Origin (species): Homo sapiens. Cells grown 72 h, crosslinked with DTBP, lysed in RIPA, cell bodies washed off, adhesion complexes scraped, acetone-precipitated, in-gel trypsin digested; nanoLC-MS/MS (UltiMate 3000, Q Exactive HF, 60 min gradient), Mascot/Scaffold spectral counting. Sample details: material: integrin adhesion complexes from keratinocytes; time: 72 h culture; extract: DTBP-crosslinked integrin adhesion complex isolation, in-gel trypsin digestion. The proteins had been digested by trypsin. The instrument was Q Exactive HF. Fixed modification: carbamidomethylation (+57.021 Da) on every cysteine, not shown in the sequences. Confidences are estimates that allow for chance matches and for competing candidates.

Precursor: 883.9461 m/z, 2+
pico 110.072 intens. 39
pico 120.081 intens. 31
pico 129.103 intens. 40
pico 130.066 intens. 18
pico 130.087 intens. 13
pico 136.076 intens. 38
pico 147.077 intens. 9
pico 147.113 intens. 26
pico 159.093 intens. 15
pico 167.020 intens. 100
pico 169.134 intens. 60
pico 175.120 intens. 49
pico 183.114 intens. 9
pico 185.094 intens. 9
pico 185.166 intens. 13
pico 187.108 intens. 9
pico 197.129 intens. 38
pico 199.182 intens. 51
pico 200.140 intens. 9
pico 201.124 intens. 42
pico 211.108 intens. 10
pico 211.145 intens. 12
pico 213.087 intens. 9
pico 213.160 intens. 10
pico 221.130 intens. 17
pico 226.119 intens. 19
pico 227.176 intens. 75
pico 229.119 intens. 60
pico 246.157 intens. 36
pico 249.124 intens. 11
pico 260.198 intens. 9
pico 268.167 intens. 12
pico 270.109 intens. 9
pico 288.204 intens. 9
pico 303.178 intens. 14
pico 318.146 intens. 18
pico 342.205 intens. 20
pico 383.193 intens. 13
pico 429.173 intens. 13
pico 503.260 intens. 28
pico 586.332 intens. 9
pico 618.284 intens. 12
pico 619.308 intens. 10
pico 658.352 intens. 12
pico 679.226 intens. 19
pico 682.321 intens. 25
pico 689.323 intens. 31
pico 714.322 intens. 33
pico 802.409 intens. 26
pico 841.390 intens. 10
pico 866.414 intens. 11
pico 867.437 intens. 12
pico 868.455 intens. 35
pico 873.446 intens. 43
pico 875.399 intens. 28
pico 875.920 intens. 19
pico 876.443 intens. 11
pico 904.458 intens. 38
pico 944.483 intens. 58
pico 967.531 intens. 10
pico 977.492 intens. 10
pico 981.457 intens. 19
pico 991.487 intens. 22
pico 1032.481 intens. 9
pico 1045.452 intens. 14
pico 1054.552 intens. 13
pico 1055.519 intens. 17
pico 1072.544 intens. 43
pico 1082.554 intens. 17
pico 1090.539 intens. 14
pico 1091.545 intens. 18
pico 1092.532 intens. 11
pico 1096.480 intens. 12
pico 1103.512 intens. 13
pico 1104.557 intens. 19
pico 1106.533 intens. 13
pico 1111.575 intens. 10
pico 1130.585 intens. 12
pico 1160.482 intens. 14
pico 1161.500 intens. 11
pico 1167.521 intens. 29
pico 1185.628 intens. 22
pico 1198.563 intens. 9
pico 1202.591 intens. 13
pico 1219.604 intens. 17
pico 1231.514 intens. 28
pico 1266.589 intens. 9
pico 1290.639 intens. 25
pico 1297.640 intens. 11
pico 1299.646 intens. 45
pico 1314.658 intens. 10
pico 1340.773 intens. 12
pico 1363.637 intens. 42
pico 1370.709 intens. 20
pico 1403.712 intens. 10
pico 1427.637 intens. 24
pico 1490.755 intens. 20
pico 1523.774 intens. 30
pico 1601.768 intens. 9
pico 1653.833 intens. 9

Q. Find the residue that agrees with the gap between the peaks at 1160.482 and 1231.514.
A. That is a gap of 71.032, so it matches alanine (A) (residue mass 71.037).

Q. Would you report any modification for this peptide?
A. Yes. Modification(s): oxidation on M9 and oxidation on M12.

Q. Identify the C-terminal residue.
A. Arginine (R).

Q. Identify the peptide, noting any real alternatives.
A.
- LLIPVADGM(ox)NEM(ox)YLR 0.99

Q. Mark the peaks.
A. 136.076 = immonium Y, 175.120 = y1, 199.182 = a2, 227.176 = b2, 288.204 = y2, 682.321 = y12-CH4SO^2, 714.322 = y12^2, 841.390 = y6, 981.457 = y8-CH4SO, 1045.452 = y8, 1096.480 = y9-CH4SO, 1160.482 = y9, 1167.521 = y10-CH4SO, 1231.514 = y10, 1266.589 = y11-CH4SO, 1363.637 = y12-CH4SO, 1427.637 = y12